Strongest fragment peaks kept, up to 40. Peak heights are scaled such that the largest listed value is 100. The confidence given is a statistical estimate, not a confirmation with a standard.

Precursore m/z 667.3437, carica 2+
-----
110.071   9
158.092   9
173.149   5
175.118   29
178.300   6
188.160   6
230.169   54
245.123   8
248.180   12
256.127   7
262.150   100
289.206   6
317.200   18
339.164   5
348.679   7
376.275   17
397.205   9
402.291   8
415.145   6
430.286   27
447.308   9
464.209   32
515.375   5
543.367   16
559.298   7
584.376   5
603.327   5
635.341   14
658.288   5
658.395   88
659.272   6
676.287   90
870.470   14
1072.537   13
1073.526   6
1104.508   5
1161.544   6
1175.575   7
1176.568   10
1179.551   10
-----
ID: (tmt)-SLIDPDSDSR, very high
Mods: a TMT 6/10/11-plex tag on the N-terminus; Share of listed intensity explained: 75%; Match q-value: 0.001; From protein: NEDD4-like E3 ubiquitin-protein ligase WWP1 (Wwp1, Q8BZZ3); Position in protein: 308-317; Protein's organism: Mus musculus; Neutral mass: 1332.673 Da
Assignments:
* 175.118 = y1
* 262.150 = y2
* 464.209 = y4
* 676.287 = y6
* 317.200 = b1
* 430.286 = b2
* 543.367 = b3
* 658.395 = b4
* 870.470 = b6
* 1072.537 = b8
* 158.092 = y1-NH3
* 245.123 = y2-NH3
* 289.206 = a1
* 402.291 = a2
* 515.375 = a3
* 415.145 = int. DPDS
* 230.169 = cleaved tag

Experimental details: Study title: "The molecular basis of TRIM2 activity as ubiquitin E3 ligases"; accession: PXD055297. Species in the dataset: Homo sapiens and Mus musculus. Recorded for this sample: method: TMT isobaric labelling, high pH reversed-phase fractionation, nanoLC-MS/MS DDA; fraction: fraction 7. Digested with trypsin. Fragmented by HCD.